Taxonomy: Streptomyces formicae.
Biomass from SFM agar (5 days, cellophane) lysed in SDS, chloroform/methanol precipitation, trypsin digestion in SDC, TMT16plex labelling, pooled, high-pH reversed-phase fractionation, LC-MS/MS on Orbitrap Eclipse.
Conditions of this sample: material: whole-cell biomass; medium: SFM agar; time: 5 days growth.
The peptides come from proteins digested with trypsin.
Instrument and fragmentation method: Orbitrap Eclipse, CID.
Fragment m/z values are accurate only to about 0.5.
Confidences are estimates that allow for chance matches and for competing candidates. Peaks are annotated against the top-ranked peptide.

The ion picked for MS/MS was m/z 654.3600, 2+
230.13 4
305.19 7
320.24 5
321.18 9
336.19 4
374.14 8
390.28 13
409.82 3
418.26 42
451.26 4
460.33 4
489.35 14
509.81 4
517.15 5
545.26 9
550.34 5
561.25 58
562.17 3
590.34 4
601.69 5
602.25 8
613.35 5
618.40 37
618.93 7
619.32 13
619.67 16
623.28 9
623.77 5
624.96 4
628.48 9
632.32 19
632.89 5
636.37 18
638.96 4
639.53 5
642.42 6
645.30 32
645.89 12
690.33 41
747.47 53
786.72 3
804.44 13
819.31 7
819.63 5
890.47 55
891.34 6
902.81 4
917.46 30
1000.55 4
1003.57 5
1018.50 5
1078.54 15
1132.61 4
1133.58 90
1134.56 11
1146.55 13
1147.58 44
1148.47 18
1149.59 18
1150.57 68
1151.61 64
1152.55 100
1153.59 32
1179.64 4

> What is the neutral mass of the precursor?
Computed: 1306.705 Da. Method: (m/z − 1.00728) × 2.

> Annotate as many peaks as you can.
561.25: y5, 690.33: y6 +E, 819.31: y7 +E, 890.47: y8 +A, 418.26: b1 +(tmtpro)-I, 489.35: b2 +A, 618.40: b3 +E, 747.47: b4 +E, 804.44: b5 +G, 917.46: b6 +L, 1018.50: b7 +T, 1133.58: b8 +D, 374.14: y3-17, 1000.55: b7-18, 390.28: a1, 590.34: a3, 645.30: prec-18^2, 562.17: y5 isotope, 891.34: y8 isotope, 1134.56: b8 isotope

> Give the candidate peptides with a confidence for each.
- (tmtpro)-IAEEGLTDR - confident

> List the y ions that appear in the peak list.
y5, y6, y7 and y8.